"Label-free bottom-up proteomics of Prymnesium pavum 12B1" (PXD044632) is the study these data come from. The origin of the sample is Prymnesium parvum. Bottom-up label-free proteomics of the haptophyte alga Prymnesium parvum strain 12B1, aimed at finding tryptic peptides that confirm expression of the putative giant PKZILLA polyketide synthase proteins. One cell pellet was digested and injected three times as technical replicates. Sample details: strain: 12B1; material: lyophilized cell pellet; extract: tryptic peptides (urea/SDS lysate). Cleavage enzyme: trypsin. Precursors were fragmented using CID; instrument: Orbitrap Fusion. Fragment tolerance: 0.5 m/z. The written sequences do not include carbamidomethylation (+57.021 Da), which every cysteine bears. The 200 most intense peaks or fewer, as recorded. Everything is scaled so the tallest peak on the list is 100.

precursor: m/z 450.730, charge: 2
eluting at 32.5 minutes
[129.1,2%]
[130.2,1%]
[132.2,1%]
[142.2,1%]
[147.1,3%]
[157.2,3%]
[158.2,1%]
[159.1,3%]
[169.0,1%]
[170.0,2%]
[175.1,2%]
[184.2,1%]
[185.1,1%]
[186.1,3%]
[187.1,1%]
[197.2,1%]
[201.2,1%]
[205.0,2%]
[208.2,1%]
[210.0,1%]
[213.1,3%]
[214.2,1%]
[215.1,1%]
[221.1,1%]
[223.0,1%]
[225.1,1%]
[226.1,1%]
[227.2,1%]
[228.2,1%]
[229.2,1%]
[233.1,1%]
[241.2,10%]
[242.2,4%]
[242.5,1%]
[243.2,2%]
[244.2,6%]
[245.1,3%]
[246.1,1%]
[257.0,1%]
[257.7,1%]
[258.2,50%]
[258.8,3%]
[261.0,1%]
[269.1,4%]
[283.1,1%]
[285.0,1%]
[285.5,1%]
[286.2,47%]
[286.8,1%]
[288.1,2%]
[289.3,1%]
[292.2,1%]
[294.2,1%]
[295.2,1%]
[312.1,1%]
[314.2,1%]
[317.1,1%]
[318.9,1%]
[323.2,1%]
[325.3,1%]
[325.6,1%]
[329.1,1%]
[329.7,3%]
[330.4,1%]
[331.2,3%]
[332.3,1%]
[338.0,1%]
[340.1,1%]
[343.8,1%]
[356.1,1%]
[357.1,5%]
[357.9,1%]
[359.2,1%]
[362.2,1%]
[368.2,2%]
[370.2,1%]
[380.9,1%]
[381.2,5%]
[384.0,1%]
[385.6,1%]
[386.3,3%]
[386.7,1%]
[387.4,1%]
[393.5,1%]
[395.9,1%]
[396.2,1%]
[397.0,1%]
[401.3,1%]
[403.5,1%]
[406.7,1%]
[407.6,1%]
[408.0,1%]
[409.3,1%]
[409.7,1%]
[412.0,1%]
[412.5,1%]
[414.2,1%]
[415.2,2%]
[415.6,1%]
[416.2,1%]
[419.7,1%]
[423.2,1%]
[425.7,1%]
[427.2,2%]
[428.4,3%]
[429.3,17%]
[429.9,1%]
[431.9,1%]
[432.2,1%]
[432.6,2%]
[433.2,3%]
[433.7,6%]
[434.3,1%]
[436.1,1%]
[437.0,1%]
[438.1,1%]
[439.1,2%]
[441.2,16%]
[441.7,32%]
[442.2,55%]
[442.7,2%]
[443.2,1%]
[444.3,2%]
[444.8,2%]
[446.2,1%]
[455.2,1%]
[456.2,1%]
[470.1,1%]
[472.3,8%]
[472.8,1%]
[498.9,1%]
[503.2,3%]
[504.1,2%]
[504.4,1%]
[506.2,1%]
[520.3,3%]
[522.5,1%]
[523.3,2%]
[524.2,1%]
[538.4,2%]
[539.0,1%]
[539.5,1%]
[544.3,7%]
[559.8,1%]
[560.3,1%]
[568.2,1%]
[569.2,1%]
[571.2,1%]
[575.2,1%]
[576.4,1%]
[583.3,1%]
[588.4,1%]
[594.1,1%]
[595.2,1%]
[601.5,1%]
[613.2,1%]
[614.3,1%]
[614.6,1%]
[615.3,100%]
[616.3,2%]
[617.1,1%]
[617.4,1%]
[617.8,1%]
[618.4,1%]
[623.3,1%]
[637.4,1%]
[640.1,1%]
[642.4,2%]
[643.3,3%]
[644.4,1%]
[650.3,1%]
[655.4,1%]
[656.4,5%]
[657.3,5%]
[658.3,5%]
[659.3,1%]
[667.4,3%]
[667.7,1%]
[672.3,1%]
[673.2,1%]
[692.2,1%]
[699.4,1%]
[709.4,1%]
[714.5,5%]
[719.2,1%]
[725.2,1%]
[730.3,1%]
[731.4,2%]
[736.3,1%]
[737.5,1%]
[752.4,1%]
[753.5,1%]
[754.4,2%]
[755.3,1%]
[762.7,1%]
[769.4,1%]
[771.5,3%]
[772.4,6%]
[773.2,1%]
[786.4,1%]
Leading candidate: WVADPANK, probability 99%
Chemical formula: C41H61N11O12 | Backbone bonds with an ion: 5 of 7 | Species: Prymnesium parvum | Measured neutral mass: 899.445 Da | Stretches of unproven order: P5-N7
Ion assignments:
m/z 615.3: y6
m/z 442.2: prec-H2O++
m/z 258.2: a2
m/z 286.2: b2
m/z 429.3: y4
m/z 472.3: b4
m/z 544.3: y5
m/z 244.2: y2-NH3
m/z 357.1: b3
m/z 714.5: y7
m/z 147.1: y1
m/z 616.3: y6 iso1
m/z 754.4: b7
m/z 755.3: b7 iso1